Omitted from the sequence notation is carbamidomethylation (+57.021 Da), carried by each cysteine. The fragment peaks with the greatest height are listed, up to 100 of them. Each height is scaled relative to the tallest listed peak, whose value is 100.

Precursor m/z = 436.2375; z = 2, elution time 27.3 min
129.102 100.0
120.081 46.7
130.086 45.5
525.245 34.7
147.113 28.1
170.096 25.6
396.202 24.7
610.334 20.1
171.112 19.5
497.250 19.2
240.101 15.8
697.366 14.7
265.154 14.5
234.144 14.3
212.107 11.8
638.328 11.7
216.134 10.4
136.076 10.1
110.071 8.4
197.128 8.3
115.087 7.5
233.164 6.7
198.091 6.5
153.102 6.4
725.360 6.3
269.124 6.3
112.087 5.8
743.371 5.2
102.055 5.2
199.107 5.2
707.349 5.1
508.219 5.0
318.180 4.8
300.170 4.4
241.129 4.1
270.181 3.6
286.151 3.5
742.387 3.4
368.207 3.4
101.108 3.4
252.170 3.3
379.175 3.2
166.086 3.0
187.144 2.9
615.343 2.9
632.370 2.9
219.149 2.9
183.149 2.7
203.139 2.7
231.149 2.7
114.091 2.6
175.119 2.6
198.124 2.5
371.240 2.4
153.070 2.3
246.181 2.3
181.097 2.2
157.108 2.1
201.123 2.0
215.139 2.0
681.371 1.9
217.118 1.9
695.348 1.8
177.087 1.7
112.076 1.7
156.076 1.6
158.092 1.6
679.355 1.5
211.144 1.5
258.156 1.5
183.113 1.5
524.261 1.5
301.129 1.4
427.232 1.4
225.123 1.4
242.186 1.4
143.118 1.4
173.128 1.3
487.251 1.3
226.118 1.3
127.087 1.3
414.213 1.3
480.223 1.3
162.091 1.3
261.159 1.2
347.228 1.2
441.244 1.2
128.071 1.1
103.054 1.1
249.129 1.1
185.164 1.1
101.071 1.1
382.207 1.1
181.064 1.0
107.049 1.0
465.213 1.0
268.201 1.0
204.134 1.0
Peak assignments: imm. K at 101.108; imm. F at 120.081; y1-H2O at 129.102; y1-NH3 at 130.086; y1 at 147.113; y2-H2O at 216.134; y2-NH3 at 217.118; y2 at 234.144; p-H2O++ at 427.232; a5 at 610.334; b5 at 638.328; a6 at 697.366; b6-H2O at 707.349; b6 at 725.360
Rank 1: NFTFKSK
Confidence: 30%
Alternative assignments: NFFTKSK, probability 25%
Different peptides fit this precursor.

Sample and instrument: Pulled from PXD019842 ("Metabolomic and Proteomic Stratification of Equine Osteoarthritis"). Organism: Equus caballus. The enzyme used for digestion was trypsin. Spectra were acquired on Q Exactive.